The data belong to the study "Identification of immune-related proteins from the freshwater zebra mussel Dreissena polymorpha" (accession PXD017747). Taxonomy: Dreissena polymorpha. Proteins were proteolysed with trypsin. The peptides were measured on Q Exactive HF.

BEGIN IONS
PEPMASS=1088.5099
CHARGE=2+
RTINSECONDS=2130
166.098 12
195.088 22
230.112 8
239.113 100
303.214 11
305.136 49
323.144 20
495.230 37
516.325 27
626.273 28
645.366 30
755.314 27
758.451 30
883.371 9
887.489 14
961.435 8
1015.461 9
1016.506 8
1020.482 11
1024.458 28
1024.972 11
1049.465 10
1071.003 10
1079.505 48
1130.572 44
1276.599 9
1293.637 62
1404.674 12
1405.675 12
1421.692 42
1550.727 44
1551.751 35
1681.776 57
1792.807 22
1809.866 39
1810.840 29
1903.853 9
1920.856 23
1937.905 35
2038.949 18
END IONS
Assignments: internal TQ = 230.112, b(2) = 239.113, y(2) = 303.214, b(4) = 495.230, y(4) = 516.325, b(5) = 626.273, y(5) = 645.366, b(6) = 755.314, y(6) = 758.451, b(7) = 883.371, y(7) = 887.489, b(16)²⁺ = 1015.461, precursor-H2O²⁺ = 1079.505, y(9) = 1130.572, y(10)-NH3 = 1276.599, y(10) = 1293.637, y(11)-NH3 = 1404.674, y(11)-NH3 M+1 = 1405.675, y(11) = 1421.692, y(12) = 1550.727, y(13) = 1681.776, y(14)-NH3 = 1792.807, y(14) = 1809.866, y(15)-NH3 = 1920.856, y(15) = 1937.905, y(16) = 2038.949
Likeliest peptide: HTQQMEQYNEELENVRK
Assignment confidence: confident, 99%
Modified residues: none | Elemental formula: C90H142N28O33S | Calculated mass: 2175.0015 Da | Precursor error: +1.7 ppm | Intensity explained: 75% | Cleavages seen: 14 of 16 | Neutral mass: 2175.005 Da